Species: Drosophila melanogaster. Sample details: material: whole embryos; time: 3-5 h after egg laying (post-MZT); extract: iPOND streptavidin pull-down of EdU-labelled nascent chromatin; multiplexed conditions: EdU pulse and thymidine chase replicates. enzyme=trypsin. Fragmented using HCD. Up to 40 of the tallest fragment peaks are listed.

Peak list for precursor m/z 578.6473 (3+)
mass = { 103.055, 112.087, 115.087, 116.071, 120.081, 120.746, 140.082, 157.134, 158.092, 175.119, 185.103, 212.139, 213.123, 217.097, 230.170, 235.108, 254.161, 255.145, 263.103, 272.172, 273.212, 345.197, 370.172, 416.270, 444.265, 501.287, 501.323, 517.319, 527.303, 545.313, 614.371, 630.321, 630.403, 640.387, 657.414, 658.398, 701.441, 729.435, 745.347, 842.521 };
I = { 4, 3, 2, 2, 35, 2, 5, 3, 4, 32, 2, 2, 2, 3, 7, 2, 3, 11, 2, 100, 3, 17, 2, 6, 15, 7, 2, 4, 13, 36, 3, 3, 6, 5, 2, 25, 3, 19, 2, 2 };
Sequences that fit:
1. [+229.1629]-DVTIAIFDSGVDPR 99%
Error: +0.1 ppm; Matched intensity: 90%; Bond coverage: 10 of 13; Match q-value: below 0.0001; Protein match: Tripeptidyl-peptidase 2 (TppII, Q9V6K1); Protein positions: 124-137; Taxon: Drosophila melanogaster; Observed mass: 1732.920 Da
Ions assigned: 272.172 [y2+], 545.313 [b3+], 120.081 [immonium F], 175.119 [y1+], 658.398 [b4+], 729.435 [b5+], 345.197 [b1+], 444.265 [b2+], 527.303 [b3-H2O+], 255.145 [y2-NH3+], 230.170 [tag ion], 416.270 [a2+], 630.403 [a4+], 640.387 [b4-H2O+], 517.319 [a3+], 158.092 [y1-NH3+], 254.161 [y2-H2O+], 701.441 [a5+], 112.087 [immonium R-NH3], 630.321 [y6+], 235.108 [FD-CO internal], 263.103 [FD internal], 842.521 [b6+], 745.347 [y7+], 370.172 [y3-NH3+]